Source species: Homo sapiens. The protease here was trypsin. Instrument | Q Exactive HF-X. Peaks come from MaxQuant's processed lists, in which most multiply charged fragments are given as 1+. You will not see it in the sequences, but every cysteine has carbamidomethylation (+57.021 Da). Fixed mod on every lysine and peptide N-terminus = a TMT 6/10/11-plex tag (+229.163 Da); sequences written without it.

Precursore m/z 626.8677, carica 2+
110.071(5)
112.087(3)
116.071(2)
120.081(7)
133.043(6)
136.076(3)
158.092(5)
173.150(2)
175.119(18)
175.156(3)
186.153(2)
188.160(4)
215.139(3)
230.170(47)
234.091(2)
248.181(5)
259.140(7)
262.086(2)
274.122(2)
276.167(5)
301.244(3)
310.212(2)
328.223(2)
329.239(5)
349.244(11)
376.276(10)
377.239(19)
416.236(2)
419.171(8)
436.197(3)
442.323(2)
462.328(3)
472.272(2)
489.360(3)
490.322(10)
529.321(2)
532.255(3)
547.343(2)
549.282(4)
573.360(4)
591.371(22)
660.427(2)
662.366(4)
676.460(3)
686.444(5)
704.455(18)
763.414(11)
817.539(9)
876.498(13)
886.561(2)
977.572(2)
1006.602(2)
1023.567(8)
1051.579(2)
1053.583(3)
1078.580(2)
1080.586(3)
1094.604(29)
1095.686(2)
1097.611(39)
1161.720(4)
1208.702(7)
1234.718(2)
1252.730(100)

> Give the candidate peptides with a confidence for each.
1. FITILCTR | confident

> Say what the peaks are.
R-NH3 immonium (112.087); F immonium (120.081); C(cam) immonium (133.043); y1-NH3 (158.092); y1 (175.119); intact tag (230.170); y2-NH3 (259.140); y2 (276.167); ITI-H2O internal (310.212); ITI internal (328.223); a1 (349.244); b1 (377.239); y3-NH3 (419.171); y3 (436.197); a2 (462.328); b2 (490.322); y4-NH3 (532.255); y4 (549.282); b3-H2O (573.360); b3 (591.371); y5 (662.366); a4 (676.460); b4-H2O (686.444); b4 (704.455); y6 (763.414); b5 (817.539); y7 (876.498); b6 (977.572); p (1252.730)

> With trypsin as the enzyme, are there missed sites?
It has none.

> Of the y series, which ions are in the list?
y1, y2, y3, y4, y5, y6 and y7.